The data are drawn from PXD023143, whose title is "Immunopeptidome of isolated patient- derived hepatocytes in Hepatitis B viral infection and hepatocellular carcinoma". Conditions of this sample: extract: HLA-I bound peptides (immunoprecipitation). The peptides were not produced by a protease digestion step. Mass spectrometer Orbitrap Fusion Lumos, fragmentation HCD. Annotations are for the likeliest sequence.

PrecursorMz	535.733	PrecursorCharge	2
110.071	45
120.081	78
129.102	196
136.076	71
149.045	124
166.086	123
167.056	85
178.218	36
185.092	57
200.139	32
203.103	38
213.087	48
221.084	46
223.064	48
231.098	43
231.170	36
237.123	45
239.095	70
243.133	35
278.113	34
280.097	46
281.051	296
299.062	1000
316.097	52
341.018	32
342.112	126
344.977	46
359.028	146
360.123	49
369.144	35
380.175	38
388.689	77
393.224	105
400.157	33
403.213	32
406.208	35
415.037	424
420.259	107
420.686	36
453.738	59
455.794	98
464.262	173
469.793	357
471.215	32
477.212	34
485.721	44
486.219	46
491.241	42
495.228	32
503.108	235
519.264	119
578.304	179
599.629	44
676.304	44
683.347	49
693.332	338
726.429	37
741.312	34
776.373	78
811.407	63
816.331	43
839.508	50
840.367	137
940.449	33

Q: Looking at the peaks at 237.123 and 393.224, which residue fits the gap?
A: Peak-to-peak difference 156.101; matches arginine (R), residue mass 156.101.

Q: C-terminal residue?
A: F, phenylalanine.

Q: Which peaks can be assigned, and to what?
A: y1 +F at 166.086, y2 +A at 237.123, y3 +R at 393.224, y4 +A at 464.262, y5 +N at 578.304, y6 +D at 693.332, y7 +M[Oxidation] at 840.367, y7 2+ at 420.686, y8 2+ +T at 471.215, b2 +ET at 231.098, y6-NH3 at 676.304, y7-CH4SO at 776.373, y7-CH4SO 2+ at 388.689, b2-H2O at 213.087, b3-H2O at 360.123, b7-H2O at 816.331, a2 at 203.103, Imm-F at 120.081

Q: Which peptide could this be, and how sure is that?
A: ETM[Oxidation]DNARAF
Reliability: very high
Competing matches: -

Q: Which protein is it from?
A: Macrophage mannose receptor 1 (MRC1, P22897), residues 819 to 827.